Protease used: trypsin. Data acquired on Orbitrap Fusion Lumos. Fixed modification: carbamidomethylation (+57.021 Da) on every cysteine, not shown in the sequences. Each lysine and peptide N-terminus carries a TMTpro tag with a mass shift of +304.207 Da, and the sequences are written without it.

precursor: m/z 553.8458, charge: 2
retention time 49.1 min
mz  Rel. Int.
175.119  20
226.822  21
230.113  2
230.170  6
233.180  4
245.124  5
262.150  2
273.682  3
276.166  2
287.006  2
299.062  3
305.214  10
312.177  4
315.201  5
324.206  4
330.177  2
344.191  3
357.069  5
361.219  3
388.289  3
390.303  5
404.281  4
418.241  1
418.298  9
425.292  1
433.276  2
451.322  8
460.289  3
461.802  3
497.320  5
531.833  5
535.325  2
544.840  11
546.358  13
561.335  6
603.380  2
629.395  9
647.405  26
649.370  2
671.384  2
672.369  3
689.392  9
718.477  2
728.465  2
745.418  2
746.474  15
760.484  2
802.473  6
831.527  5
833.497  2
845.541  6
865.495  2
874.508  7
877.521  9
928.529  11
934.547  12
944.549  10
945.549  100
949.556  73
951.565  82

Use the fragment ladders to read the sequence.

The precursor is at m/z 553.8458, its charge is 2+, and its neutral mass is 1105.677 Da.

y ions: C-terminus first, starting mass water plus a proton (19.018):
y1 175.119: +156.101 = R
y2 262.150: +87.031 = S
y3 361.219: +99.069 = V
y4 460.289: +99.070 = V
y5 561.335: +101.046 = T
y6 689.392: +128.057 = Q
Last y -> MH+ (whole peptide): 417.29 = L/I with the terminal +304.21

From a start of one proton (1.007), the b ions read from the N-terminal end:
b1 418.298: +417.291 = L/I with the terminal +304.21
b2 546.358: +128.060 = Q
b3 647.405: +101.047 = T
b4 746.474: +99.069 = V
b5 845.541: +99.067 = V
Last b ion to whole peptide (MH+, less water): 243.13 = a gap that may be R + S (this step gives no order)

Sequence matched: IQTVVSR (theoretical mass 1105.678 Da). Caveat: nothing in these steps tells L from I.

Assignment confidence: confident
Explained peaks: 175.119 (y1+) | 245.124 (y2-NH3+) | 262.150 (y2+) | 305.214 (whole tag) | 344.191 (y3-NH3+) | 361.219 (y3+) | 390.303 (a1+) | 418.298 (b1+) | 460.289 (y4+) | 544.840 (prec-H2O++) | 546.358 (b2+) | 561.335 (y5+) | 629.395 (b3-H2O+) | 647.405 (b3+) | 671.384 (y6-H2O+) | 672.369 (y6-NH3+) | 689.392 (y6+) | 718.477 (a4+) | 728.465 (b4-H2O+) | 746.474 (b4+) | 845.541 (b5+)